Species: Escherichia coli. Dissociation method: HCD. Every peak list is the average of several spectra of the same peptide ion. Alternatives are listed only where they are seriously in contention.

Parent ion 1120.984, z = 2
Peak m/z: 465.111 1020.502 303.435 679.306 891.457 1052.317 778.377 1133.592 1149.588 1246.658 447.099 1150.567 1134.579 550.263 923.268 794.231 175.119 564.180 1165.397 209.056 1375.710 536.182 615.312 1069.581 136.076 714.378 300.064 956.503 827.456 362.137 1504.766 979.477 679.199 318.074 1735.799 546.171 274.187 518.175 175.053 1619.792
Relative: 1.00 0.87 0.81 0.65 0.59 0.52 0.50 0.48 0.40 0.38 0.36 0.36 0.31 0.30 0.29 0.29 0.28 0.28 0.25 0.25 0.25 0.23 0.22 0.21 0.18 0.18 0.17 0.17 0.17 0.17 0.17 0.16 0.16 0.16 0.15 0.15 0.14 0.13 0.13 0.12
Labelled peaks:
y1: 175.119
y2: 274.187
y4: 550.263
y5-CH4SO: 615.312
y5: 679.306
y6-CH4SO: 714.378
y6: 778.377
y7-CH4SO: 827.456
y7: 891.457
y8-CH4SO: 956.503
y8: 1020.502
y9-CH4SO: 1069.581
y9: 1133.592
y9 M+1: 1134.579
y10: 1246.658
y11: 1375.710
y12: 1504.766
y13: 1619.792
Peptide: C(cm)DMVDDEELLELVEM(ox)EVR [99%]
Mods: carboxymethylation on C1 and oxidation on M15
Molecular formula: C91H149N21O38S3
Bonds covered: 12 of 17